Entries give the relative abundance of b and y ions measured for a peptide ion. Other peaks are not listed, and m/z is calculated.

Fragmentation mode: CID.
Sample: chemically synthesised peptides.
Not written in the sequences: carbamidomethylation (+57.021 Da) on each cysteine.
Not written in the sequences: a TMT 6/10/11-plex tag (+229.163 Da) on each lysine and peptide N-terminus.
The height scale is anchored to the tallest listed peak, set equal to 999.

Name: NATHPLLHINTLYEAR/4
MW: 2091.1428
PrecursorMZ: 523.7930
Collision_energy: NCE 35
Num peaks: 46
175.12 43 y1+
188.10 14 y3++
246.16 400 y2+
269.63 29 y4++
326.18 14 y5++
327.18 300 b4++
344.21 29 b1+
371.88 143 b8+++
372.86 29 y9+++
375.20 143 y3+
376.70 171 y6++
409.58 86 b9+++
415.25 114 b2+
432.25 114 b6++
433.72 86 y7++
448.25 799 y11+++
480.61 628 y12+++
481.28 514 b11+++
488.79 243 b7++
490.26 157 y8++
516.30 257 b3+
538.26 714 y4+
557.32 999 b8++
558.79 128 y9++
559.97 43 y14+++
573.32 128 b13+++
583.65 57 y15+++
613.86 257 b9++
615.34 328 y10++
616.34 442 b14+++
640.02 43 b15+++
651.35 228 y5+
653.36 328 b4+
670.89 86 b10++
671.88 128 y11++
720.40 942 y12++
721.41 385 b11++
750.41 14 b5+
752.39 257 y6+
777.95 128 b12++
788.93 29 y13++
859.48 57 b13++
863.49 14 b6+
866.44 214 y7+
976.58 57 b7+
979.52 14 y8+

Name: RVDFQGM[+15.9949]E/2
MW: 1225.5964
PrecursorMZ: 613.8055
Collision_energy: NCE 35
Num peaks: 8
352.12 100 y3+
438.25 200 b5++
466.76 200 b6++
540.28 500 b7++
600.37 999 b3+
627.24 300 y5+
747.44 100 b4+
875.49 100 b5+

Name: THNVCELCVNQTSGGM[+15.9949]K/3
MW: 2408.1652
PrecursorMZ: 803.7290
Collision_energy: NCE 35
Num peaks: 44
291.66 20 b3++
341.20 20 b4++
362.70 10 y5++
376.28 210 y1+
413.22 50 y6++
421.21 30 b5++
468.28 80 b2+
477.25 60 y7++
485.73 240 b6++
523.31 100 y2+
534.27 80 y8++
542.28 240 b7++
580.33 220 y3+
582.32 70 b3+
583.81 40 y9++
622.29 569 b8++
637.35 519 y4+
663.82 90 y10++
671.83 360 b9++
681.39 150 b4+
720.36 80 y11++
724.39 869 y5+
728.85 539 b10++
784.88 160 y12++
792.88 999 b11++
825.43 689 y6+
841.42 60 b5+
843.40 649 b12++
864.90 40 y13++
886.92 250 b13++
915.43 200 b14++
943.94 170 b15++
953.49 150 y7+
970.46 110 b6+
971.46 70 y15++
1017.46 330 b16++
1067.54 390 y8+
1083.55 210 b7+
1166.60 80 y9+
1243.58 80 b8+
1326.63 60 y10+
1342.64 160 b9+
1456.69 50 b10+
1584.75 10 b11+

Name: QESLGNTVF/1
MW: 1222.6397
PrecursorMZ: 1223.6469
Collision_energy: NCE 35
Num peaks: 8
358.23 40 b1+
487.27 210 b2+
574.30 220 b3+
687.39 260 b4+
744.41 180 b5+
858.45 470 b6+
959.50 689 b7+
1058.57 999 b8+